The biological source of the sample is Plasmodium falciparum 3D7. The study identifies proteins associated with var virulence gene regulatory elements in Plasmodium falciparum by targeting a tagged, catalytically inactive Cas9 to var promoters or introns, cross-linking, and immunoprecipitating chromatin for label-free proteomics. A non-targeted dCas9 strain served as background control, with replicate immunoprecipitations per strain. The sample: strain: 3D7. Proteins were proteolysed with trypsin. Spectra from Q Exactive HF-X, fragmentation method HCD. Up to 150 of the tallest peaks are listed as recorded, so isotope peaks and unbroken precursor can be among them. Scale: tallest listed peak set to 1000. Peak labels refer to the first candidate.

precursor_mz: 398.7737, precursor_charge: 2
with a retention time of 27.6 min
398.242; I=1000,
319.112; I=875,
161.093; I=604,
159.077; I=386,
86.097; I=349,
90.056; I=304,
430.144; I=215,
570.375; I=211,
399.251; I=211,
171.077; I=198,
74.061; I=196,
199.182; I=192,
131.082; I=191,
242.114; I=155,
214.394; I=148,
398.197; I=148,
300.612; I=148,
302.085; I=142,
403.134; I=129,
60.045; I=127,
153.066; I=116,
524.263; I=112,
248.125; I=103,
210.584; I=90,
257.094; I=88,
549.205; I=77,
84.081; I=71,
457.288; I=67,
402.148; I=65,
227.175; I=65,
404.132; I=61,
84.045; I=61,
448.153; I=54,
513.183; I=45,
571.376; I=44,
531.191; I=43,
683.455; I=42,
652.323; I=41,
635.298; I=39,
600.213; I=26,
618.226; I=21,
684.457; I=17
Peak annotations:
86.097	Imm-L/I
570.375	y5
199.182	a2
84.081	Imm-K-NH3
457.288	y4
227.175	b2
571.376	y5 13C
683.455	y6
684.457	y6 13C
First choice: LLLGRPK
Chance of being right: 95%
PTMs: none | Molecular formula: C37H69N11O8 | Explained intensity: 15% | Backbone bonds with an ion: 3 of 6 | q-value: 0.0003 | Taxon: Plasmodium falciparum | Measured neutral mass: 795.533 Da | Order not shown by the fragments: G4-K7